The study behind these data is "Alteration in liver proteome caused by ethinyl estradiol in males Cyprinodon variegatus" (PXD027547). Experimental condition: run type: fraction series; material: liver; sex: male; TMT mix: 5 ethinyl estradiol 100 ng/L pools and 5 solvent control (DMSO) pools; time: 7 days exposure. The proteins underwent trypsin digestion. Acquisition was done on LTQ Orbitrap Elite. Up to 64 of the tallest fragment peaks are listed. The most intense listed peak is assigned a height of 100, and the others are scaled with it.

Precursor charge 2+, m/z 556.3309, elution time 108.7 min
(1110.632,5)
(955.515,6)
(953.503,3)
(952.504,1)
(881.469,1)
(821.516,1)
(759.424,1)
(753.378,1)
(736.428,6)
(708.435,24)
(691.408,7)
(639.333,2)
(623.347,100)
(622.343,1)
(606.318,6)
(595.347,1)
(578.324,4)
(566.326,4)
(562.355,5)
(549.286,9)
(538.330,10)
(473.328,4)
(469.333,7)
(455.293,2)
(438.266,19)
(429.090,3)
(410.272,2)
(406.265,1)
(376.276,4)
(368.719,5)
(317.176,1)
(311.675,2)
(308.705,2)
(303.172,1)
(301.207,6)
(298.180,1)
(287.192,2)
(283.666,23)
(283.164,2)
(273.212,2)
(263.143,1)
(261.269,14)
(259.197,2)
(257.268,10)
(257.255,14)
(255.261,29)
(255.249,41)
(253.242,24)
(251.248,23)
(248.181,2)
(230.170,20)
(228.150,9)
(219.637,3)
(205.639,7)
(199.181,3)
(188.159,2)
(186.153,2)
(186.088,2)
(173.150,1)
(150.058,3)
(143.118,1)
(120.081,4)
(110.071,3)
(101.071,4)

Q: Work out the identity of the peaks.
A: 150.058 y(1) | 263.143 y(2) | 301.207 b(1) | 438.266 b(2) | 566.326 b(3) | 623.347 b(4) | 736.428 b(5) | 368.719 b(5) 2+ | 606.318 b(4)-NH3 | 303.172 b(4)-H2O 2+ | 273.212 a(1) | 410.272 a(2) | 538.330 a(3) | 595.347 a(4) | 708.435 a(5) | 101.071 Q immonium | 110.071 H immonium | 230.170 whole tag

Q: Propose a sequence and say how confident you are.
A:
1. (+229.16)-AHQGLLLM: 99%

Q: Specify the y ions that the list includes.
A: y1 and y2.

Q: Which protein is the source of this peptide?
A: Pyruvate carboxylase (A0A3Q2FYH2), residues 560 to 567 (other genes whose proteins hold it: 1).

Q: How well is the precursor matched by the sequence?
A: The m/z calculates to 556.3284, so the error is +4.5 ppm.

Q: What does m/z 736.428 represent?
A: m/z 736.428, ion b(5), the first 5 residues (AHQGL), charge 1+.